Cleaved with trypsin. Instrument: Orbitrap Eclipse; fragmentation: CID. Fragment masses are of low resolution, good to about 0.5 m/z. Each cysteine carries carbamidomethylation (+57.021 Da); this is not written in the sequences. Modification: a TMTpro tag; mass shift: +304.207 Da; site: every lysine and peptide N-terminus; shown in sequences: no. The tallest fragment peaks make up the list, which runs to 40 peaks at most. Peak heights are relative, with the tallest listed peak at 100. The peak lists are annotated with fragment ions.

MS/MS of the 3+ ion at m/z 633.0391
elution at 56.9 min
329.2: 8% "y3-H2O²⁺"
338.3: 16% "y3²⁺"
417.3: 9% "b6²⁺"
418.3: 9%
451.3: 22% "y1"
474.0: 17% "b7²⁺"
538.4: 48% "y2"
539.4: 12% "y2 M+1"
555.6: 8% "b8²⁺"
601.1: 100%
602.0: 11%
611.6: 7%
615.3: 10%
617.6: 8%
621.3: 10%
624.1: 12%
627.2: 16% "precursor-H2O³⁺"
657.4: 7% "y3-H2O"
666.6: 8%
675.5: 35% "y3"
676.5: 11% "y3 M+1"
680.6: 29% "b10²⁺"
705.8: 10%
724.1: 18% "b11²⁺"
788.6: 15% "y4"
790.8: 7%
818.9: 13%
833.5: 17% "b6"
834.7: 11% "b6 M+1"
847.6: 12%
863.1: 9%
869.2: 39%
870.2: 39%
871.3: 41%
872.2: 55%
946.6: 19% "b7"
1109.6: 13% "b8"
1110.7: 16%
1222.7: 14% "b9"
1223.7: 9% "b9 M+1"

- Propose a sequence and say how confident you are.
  {"ELGTAGLYLHSK": "99%"}

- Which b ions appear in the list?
  b6, b7, b8, b9, b10 and b11.